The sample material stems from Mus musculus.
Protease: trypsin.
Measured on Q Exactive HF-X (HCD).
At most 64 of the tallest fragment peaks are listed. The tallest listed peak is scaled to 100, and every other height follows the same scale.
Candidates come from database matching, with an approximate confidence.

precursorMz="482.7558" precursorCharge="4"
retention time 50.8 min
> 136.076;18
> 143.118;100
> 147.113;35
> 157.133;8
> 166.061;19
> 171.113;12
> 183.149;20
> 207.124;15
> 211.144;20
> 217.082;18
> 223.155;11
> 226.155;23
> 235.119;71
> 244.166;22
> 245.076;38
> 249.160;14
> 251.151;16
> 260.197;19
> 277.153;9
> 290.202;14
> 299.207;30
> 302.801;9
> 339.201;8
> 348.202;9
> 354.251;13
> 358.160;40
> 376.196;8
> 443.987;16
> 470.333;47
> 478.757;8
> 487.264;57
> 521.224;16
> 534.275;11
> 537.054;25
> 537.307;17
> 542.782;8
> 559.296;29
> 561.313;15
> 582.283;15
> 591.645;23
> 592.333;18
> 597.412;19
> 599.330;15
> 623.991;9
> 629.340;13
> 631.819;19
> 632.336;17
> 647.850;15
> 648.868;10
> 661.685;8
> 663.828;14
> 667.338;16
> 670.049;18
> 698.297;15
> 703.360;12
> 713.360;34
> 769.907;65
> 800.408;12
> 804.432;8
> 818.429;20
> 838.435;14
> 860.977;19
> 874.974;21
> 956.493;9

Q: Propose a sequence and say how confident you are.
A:
1) DEIYIPLQDEDPKKPK: almost certain, 99%

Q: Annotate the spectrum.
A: 136.076 -> immonium Y, 147.113 -> y1+, 217.082 -> a2+, 226.155 -> y2-H2O+, 244.166 -> y2+, 245.076 -> b2+, 299.207 -> y5++, 339.201 -> int. PLQ, 348.202 -> y6-NH3++, 354.251 -> y3-H2O+, 358.160 -> b3+, 478.757 -> y8++, 521.224 -> b4+, 534.275 -> y9-NH3++, 542.782 -> y9++, 597.412 -> y5+, 599.330 -> y10++, 647.850 -> y11++, 698.297 -> int. PLQDED, 713.360 -> b6-H2O+, 956.493 -> y8+

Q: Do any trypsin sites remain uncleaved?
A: 1 altogether: after K13.